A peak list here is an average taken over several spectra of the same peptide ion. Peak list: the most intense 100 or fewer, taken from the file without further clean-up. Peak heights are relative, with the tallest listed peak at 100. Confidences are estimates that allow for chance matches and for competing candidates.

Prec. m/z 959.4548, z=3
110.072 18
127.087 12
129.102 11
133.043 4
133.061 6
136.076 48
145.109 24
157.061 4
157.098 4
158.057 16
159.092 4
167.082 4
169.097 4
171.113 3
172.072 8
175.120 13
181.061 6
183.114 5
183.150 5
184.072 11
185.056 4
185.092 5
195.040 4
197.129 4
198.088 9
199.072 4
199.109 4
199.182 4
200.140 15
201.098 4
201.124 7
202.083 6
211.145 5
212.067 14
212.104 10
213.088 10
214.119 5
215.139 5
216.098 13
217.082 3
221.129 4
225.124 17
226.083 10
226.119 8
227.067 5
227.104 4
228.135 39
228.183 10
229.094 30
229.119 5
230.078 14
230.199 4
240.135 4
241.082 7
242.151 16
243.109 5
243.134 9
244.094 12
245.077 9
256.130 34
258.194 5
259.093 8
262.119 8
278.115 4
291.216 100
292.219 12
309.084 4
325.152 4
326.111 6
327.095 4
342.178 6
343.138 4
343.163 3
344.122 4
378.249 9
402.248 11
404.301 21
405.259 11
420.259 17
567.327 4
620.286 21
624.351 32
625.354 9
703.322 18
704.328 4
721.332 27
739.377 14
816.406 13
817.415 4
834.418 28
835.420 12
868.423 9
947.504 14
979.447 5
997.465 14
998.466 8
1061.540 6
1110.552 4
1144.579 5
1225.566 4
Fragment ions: 291.216 -> y1, 420.259 -> y2, 567.327 -> y3, 624.351 -> y4, 739.377 -> y5, 868.423 -> y6, 997.465 -> y7, 1110.552 -> y8, 1225.566 -> y9, 258.194 -> b1, 620.286 -> b4, 721.332 -> b5, 834.418 -> b6, 947.504 -> b7, 1061.540 -> b8, 402.248 -> y2-H2O, 979.447 -> y7-H2O, 703.322 -> b5-H2O, 816.406 -> b6-H2O, 1144.579 -> b9-H2O, 230.199 -> a1, 343.138 -> int(NNN), 343.163 -> int(NDI), 344.122 -> int(NND), 133.043 -> imm(C(cam)), 145.109 -> tag ion, 292.219 -> y1 iso1, 625.354 -> y4 iso1, 704.328 -> b5-H2O iso1, 817.415 -> b6-H2O iso1, 835.420 -> b6 iso1, 998.466 -> y7 iso1
Candidates, best first:
* (itraq4)-ISC(cam)DTLLNTFNNNDIEEDGFEK(itraq4): 99%
Mods: an iTRAQ 4-plex tag on the N-terminus, carbamidomethylation on C3 and an iTRAQ 4-plex tag on K22
Formula: C117[13C]6H190N30[15N]2O45S
Explained intensity: 41%

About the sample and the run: Origin (species): Plasmodium falciparum. Fragmentation mode: HCD.